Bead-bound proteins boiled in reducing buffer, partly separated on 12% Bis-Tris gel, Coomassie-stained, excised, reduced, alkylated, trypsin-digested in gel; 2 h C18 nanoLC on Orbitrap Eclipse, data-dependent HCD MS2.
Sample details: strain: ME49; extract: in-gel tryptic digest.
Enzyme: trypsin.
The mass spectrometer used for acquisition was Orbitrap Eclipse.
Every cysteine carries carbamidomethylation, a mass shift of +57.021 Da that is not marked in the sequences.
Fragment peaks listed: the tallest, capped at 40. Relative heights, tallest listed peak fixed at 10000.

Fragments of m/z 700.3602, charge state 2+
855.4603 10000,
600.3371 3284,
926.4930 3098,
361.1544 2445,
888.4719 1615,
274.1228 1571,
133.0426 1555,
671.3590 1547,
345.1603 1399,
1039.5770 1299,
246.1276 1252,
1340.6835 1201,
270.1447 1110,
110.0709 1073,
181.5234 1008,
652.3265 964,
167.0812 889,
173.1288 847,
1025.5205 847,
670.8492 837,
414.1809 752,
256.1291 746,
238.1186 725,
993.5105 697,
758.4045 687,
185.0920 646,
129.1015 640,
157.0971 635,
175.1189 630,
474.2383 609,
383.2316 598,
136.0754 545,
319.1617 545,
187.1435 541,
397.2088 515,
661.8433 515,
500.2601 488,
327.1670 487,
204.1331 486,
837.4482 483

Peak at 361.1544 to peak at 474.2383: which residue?
Measured gap 113.0839 versus residue mass 113.0841: a match to leucine or isoleucine (L/I).

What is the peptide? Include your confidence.
SLCLAPSAPALDGK
ID confidence: strong, 90%
Competing matches: n/a

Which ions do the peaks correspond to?
204.1331: y2
319.1617: y3
600.3371: y6
758.4045: y8
855.4603: y9
926.4930: y10
1039.5770: y11
361.1544: b3
474.2383: b4
129.1015: y1-H2O
837.4482: y9-H2O
173.1288: a2
157.0971: internal-PS-CO
167.0812: internal-PS-H2O
185.0920: internal-PS
238.1186: internal-APS-H2O
246.1276: internal-LC-CO
256.1291: internal-APS
274.1228: internal-LC
327.1670: internal-APSA
345.1603: internal-CLA
397.2088: internal-PALD
133.0426: immonium C(cam)